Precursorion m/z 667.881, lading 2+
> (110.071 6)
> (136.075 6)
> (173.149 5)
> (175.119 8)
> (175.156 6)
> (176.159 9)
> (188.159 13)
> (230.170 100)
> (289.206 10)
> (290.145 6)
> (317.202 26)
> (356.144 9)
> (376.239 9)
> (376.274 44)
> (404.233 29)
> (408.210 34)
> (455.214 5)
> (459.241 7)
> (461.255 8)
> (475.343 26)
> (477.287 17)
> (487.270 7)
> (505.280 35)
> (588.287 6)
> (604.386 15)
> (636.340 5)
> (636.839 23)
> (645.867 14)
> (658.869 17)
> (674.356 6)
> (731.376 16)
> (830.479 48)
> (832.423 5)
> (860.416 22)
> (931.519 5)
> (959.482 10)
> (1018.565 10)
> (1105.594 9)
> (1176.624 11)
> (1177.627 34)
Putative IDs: {"[TMT6plex]-SSTPEEVK[TMT6plex]": "high"}
Modified residues: a TMT 6/10/11-plex tag on the N-terminus and a TMT 6/10/11-plex tag on K8 | Explained intensity: 68% | Bonds covered: 6 of 7 | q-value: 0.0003 | Residues the ladder does not order: P4-E5
Peaks accounted for: {"230.170": "cleaved tag", "830.479": "y5", "376.274": "y1", "505.280": "b3", "404.233": "b2", "475.343": "y2", "317.202": "b1", "860.416": "b6", "658.869": "precursor-H2O(2+)", "477.287": "a3", "731.376": "b5", "604.386": "y3", "289.206": "a1", "1018.565": "y7", "959.482": "b7", "356.144": "int(PEE)", "376.239": "a2", "487.270": "b3-H2O", "832.423": "a6", "455.214": "int(PEEV)", "931.519": "y6"}

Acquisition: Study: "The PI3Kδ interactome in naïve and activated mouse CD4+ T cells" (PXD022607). Sample organism: Mus musculus. Digestion: trypsin. Mass spectrometer Q Exactive Plus, fragmentation HCD.